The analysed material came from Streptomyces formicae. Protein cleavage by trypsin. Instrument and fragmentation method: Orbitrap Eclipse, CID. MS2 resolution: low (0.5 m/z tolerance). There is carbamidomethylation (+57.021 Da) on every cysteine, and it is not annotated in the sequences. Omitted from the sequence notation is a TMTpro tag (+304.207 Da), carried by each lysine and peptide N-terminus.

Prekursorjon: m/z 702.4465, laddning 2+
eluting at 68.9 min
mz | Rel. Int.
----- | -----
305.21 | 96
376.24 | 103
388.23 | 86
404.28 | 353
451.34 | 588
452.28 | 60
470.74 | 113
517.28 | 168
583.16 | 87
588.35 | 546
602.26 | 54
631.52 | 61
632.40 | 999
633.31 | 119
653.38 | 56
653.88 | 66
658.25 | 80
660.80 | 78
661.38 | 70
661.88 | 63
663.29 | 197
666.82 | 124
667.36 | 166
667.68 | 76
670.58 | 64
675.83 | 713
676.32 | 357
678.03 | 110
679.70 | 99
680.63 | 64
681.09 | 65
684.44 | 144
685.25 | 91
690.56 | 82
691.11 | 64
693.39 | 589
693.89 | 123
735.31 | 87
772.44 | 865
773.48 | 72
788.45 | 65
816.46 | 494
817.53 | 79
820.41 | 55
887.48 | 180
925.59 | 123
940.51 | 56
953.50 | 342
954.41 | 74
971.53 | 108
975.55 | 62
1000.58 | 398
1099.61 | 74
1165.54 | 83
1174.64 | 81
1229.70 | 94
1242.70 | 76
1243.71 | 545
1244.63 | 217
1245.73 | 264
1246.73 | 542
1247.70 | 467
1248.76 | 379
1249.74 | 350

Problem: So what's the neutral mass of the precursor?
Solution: The value is 1402.878 Da, the product of (m/z − 1.00728) and 2.

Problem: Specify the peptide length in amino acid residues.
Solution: Its length is 7 residues.

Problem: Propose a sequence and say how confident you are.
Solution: VLDALHK 0.95

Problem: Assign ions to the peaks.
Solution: [(376.24, "a1"), (404.28, "b1"), (451.34, "y1"), (452.28, "y1+i"), (517.28, "b2"), (588.35, "y2"), (632.40, "b3"), (633.31, "b3+i"), (684.44, "y3-17"), (693.39, "p-18^2"), (772.44, "y4"), (773.48, "y4+i"), (788.45, "a5"), (816.46, "b5"), (817.53, "b5+i"), (887.48, "y5"), (953.50, "b6"), (954.41, "b6+i"), (1000.58, "y6")]

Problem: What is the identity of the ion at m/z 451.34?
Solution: m/z 451.34 is assigned as y1, that is, the last residue (K), charge 1+.